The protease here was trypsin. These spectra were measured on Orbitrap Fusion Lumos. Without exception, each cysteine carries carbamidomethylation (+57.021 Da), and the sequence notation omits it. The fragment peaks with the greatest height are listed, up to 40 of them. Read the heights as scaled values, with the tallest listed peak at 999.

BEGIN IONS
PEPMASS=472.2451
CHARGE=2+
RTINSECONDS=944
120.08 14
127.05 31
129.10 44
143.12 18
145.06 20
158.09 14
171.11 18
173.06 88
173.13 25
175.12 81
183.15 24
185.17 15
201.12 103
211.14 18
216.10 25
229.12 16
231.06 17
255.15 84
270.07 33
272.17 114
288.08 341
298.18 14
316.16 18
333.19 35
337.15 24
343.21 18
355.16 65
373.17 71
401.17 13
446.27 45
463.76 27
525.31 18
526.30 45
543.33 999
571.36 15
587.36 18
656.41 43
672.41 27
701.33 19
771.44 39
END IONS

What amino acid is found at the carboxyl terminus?
Arginine, R.

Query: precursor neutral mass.
M = (m/z − 1.00728) × 2 = 942.476 Da.

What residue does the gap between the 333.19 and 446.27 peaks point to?
The gap comes to 113.08. The residue that fits is leucine or isoleucine (L/I), residue mass 113.08.

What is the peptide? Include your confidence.
GDDIPLSAR
Estimated probability: 0.99

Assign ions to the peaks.
175.12,y1+
333.19,y3+
446.27,y4+
543.33,y5+
272.17,y5++
656.41,y6+
771.44,y7+
173.06,b2+
288.08,b3+
401.17,b4+
158.09,y1-NH3+
316.16,y3-NH3+
525.31,y5-H2O+
526.30,y5-NH3+
270.07,b3-H2O+
145.06,a2+
373.17,a4+
173.13,LS-CO internal
183.15,IP-CO internal
201.12,LS internal
211.14,IP internal
229.12,DI internal
231.06,DD internal
298.18,PLS internal

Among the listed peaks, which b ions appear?
b2, b3 and b4.

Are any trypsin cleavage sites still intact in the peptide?
Missed cleavages: none.

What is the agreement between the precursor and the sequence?
-1.5 ppm, based on a calculated m/z of 472.2458.

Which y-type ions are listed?
y1, y3, y4, y5, y6 and y7.